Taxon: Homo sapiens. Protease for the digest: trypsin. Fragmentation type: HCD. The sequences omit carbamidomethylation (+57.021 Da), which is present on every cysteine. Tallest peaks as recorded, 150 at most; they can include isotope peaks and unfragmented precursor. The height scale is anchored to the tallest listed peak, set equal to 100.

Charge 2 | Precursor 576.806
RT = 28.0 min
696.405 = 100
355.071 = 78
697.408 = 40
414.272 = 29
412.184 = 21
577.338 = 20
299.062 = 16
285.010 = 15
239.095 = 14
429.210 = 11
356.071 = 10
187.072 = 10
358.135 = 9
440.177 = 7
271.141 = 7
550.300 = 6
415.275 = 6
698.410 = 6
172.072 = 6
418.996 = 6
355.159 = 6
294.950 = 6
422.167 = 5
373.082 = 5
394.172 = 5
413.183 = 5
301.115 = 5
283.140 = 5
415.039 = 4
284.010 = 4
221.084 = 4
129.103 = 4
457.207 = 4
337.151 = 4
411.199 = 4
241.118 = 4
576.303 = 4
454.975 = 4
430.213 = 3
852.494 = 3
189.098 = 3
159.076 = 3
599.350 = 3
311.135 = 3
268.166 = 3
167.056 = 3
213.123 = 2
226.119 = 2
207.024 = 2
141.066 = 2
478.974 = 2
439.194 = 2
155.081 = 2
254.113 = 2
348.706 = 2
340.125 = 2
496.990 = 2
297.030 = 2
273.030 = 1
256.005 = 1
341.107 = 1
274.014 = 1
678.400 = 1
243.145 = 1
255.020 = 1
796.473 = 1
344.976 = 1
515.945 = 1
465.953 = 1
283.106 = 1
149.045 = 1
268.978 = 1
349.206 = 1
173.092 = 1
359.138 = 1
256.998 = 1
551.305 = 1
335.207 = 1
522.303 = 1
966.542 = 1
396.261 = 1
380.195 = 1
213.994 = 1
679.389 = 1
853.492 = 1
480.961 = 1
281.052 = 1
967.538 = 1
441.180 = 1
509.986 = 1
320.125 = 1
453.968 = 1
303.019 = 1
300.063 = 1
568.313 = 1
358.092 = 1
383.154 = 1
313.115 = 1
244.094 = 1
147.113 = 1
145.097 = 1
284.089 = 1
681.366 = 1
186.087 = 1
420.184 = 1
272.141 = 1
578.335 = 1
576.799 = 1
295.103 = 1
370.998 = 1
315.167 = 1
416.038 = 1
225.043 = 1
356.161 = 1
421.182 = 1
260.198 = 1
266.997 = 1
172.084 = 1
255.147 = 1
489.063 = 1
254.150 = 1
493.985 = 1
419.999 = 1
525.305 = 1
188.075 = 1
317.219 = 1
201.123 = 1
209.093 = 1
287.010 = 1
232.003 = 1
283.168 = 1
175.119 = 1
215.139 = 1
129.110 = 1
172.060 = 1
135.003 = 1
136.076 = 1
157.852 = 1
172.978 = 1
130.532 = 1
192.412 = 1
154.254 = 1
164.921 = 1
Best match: GENGVPGQPGIK
Assignment confidence: 0.99
Modifications: none | Elemental formula: C49H81N15O17 | Calculated monoisotopic mass: 1151.5935 Da | From protein: Collagen alpha-1(X) chain (COL10A1, Q03692) | Taxon: Homo sapiens | Precursor neutral mass: 1151.597 Da
Peak annotations:
* 147.113 = y1
* 260.198 = y2
* 317.219 = y3
* 414.272 = y4
* 599.350 = y6
* 696.405 = y7
* 348.706 = y7^2
* 852.494 = y9
* 966.542 = y10
* 187.072 = b2
* 301.115 = b3
* 358.135 = b4
* 457.207 = b5
* 129.103 = y1-18
* 396.261 = y4-18
* 525.305 = y5-17
* 283.106 = b3-18
* 284.089 = b3-17
* 340.125 = b4-18
* 341.107 = b4-17
* 439.194 = b5-18
* 440.177 = b5-17
* 159.076 = a2
* 429.210 = a5
* 254.150 = int. GVP
* 268.166 = int. PGI
* 271.141 = int. NGV
* 283.140 = int. PGQ
* 380.195 = int. PGQP
* 550.300 = int. PGQPGI
* 188.075 = b2 iso1
* 349.206 = y7^2 iso1
* 359.138 = b4 iso1
* 415.275 = y4 iso1
* 430.213 = a5 iso1
* 441.180 = b5-17 iso1
* 551.305 = int. PGQPGI iso1
* 697.408 = y7 iso1
* 698.410 = y7 iso2
* 853.492 = y9 iso1
* 967.538 = y10 iso1